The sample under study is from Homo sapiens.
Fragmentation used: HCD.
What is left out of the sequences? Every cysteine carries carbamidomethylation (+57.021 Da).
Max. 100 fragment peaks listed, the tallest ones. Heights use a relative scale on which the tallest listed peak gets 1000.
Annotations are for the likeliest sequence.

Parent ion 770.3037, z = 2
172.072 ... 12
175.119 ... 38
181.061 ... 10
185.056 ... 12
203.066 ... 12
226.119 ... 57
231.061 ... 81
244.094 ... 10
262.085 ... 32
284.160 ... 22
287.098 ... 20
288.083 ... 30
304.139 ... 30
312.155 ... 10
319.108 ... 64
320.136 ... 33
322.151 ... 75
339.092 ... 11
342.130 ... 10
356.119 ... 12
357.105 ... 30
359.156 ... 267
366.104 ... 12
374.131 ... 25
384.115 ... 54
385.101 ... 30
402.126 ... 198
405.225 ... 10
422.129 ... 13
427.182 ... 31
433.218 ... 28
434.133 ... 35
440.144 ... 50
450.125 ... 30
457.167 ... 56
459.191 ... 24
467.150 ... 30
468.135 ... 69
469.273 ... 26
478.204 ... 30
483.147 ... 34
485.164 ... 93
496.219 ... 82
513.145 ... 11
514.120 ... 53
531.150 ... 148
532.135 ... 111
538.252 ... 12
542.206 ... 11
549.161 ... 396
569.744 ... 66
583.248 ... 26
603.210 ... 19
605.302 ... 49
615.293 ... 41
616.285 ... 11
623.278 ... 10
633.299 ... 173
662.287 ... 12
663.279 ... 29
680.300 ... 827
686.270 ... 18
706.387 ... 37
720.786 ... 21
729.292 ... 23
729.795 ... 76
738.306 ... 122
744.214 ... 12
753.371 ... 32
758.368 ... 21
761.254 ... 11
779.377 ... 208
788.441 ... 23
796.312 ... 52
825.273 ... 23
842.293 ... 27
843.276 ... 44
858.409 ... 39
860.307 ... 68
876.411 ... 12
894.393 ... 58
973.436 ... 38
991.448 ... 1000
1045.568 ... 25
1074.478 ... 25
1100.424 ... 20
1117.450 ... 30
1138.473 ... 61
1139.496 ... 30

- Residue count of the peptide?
  Peptide length = 14 residues.

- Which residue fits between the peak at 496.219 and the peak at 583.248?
  A gap of 87.029 fits serine (S), residue mass 87.032.

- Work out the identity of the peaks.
  359.156 is y3 +PQD, 496.219 is y4 +H, 583.248 is y5 +S, 680.300 is y6 +P, 894.393 is y8 +DV, 991.448 is y9 +P, 1138.473 is y10 +M(ox), 569.744 is y10^2+, 231.061 is b2 +DD, 288.083 is b3 +G, 402.126 is b4 +N, 549.161 is b5 +M(ox), 860.307 is b8 +PDV, 244.094 is y2-H2O, 342.130 is y3-NH3, 478.204 is y4-H2O, 662.287 is y6-H2O, 663.279 is y6-NH3, 973.436 is y9-H2O, 1074.478 is y10-CH4SO, 384.115 is b4-H2O, 385.101 is b4-NH3, 485.164 is b5-CH4SO, 531.150 is b5-H2O, 532.135 is b5-NH3, 744.214 is b7-NH3, 796.312 is b8-CH4SO, 842.293 is b8-H2O, 843.276 is b8-NH3, 1117.450 is b11-CH4SO, 203.066 is a2, 374.131 is a4, 738.306 is precursor-CH4SO^2+, 172.072 is GN internal, 226.119 is PQ internal, 262.085 is NM(ox) internal, 284.160 is VPS internal, 287.098 is DGN internal, 304.139 is PSH-H2O internal, 312.155 is PDV internal, 319.108 is GNM(ox) internal, 322.151 is PSH internal, 434.133 is DGNM(ox) internal, 459.191 is M(ox)PDV internal, 633.299 is PDVPSH internal

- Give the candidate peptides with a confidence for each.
  1) DDGNM(ox)PDVPSHPQD [confident]

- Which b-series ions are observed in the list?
  b2, b3, b4, b5 and b8.

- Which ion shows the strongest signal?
  m/z 991.448 corresponds to y9, i.e. the last 9 residues (PDVPSHPQD), charge 1+.